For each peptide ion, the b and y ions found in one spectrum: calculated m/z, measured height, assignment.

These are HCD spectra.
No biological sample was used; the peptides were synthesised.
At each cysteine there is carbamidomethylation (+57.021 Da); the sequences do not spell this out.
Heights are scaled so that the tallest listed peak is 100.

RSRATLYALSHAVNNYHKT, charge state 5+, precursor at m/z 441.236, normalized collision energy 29
120.066,16% [y1] 193.113,3% [y3++] 200.624,3% [b3++] 248.160,16% [y2]
274.645,7% [y4++] 286.667,6% [b5++] 331.666,2% [y5++] 343.209,26% [b6++]
361.849,11% [y9+++] 373.880,2% [b10+++] 385.219,29% [y3] 388.688,4% [y6++]
390.860,6% [y10+++] 419.567,56% [b11+++] 424.741,49% [b7++] 438.222,27% [y7++]
443.246,52% [b12+++] 460.259,100% [b8++] 473.741,15% [y8++] 476.269,21% [b13+++]
514.283,44% [b14+++] 516.801,40% [b9++] 542.270,12% [y9++] 548.283,8% [y4]
552.297,36% [b15+++] 560.317,70% [b10++] 585.786,8% [y10++] 606.652,3% [b16+++]
628.847,10% [b11++] 642.328,3% [y11++] 652.338,1% [b17+++] 662.326,2% [y5]
664.365,8% [b12++] 677.847,2% [y12++] 713.899,2% [b13++] 770.921,2% [b14++]
776.369,8% [y6] 827.942,2% [b15++] 875.437,2% [y7] 909.474,1% [b16++]
919.511,2% [b8] 946.474,3% [y8]

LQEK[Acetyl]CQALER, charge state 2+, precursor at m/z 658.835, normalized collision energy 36
175.119,28% [y1] 242.150,32% [b2] 304.162,16% [y2] 351.168,1% [b5++]
371.193,5% [b3] 417.246,16% [y3] 473.742,4% [y7++] 488.283,25% [y4]
541.298,2% [b4] 616.341,25% [y5] 776.372,63% [y6] 946.477,45% [y7]
1075.520,100% [y8] 1203.579,6% [y9]

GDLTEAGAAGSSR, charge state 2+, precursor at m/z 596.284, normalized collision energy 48
173.056,39% [b2] 175.119,100% [y1] 262.151,18% [y2] 286.140,10% [b3]
349.183,9% [y3] 387.187,6% [b4] 406.204,29% [y4] 477.242,37% [y5]
548.279,17% [y6] 605.300,62% [y7] 676.337,62% [y8] 805.380,17% [y9]
906.428,8% [y10]

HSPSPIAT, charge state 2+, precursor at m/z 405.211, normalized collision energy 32
120.066,100% [y1] 191.103,28% [y2] 225.098,15% [b2] 253.622,4% [b5++]
322.151,36% [b3] 409.183,6% [b4] 506.236,49% [b5] 619.320,25% [b6]
690.357,5% [b7]

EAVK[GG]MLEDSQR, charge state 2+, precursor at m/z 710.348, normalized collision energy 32
175.119,7% [y1] 201.087,19% [b2] 300.155,3% [b3] 303.178,2% [y2]
374.185,7% [y6++] 390.210,21% [y3] 505.237,19% [y4] 542.293,4% [b4]
560.774,21% [y8++] 610.309,12% [y9++] 634.279,36% [y5] 645.827,2% [y10++]
673.334,3% [b5] 747.363,63% [y6] 786.418,1% [b6] 878.404,100% [y7]
1120.542,35% [y8] 1219.610,6% [y9]

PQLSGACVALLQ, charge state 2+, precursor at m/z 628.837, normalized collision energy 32
147.076,100% [y1] 226.119,18% [b2] 260.160,58% [y2] 339.203,17% [b3]
373.245,4% [y3] 426.235,7% [b4] 444.282,2% [y4] 483.256,3% [b5]
554.293,14% [b6] 714.324,33% [b7] 813.392,28% [b8] 884.429,55% [b9]
997.514,24% [b10]

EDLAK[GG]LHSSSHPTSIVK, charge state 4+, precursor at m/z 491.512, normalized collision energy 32
147.113,62% [y1] 245.077,22% [b2] 246.181,24% [y2] 322.703,100% [y6++]
358.161,3% [b3] 359.265,2% [y3] 391.232,8% [y7++] 393.875,11% [y11+++]
431.570,11% [y12+++] 434.748,5% [y8++] 446.297,18% [y4] 478.264,8% [y9++]
512.283,23% [y13+++] 521.780,34% [y10++] 535.962,47% [y14+++] 547.345,31% [y5]
573.656,25% [y15+++] 590.309,40% [y11++] 606.311,8% [b16+++] 611.999,5% [y16+++]
644.398,98% [y6] 646.852,34% [y12++] 767.920,12% [y13++] 803.439,14% [y14++]
868.489,3% [y8] 955.521,5% [y9] 1042.553,11% [y10] 1179.612,2% [y11]

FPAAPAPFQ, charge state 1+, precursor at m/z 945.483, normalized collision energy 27
147.076,3% [y1] 245.128,15% [b2] 294.145,3% [y2] 316.166,12% [b3]
387.203,23% [b4] 391.198,81% [y3] 462.235,7% [y4] 484.255,9% [b5]
555.293,59% [b6] 559.287,100% [y5] 630.325,23% [y6] 652.345,3% [b7]
701.362,2% [y7] 798.414,9% [y8] 799.414,10% [b8]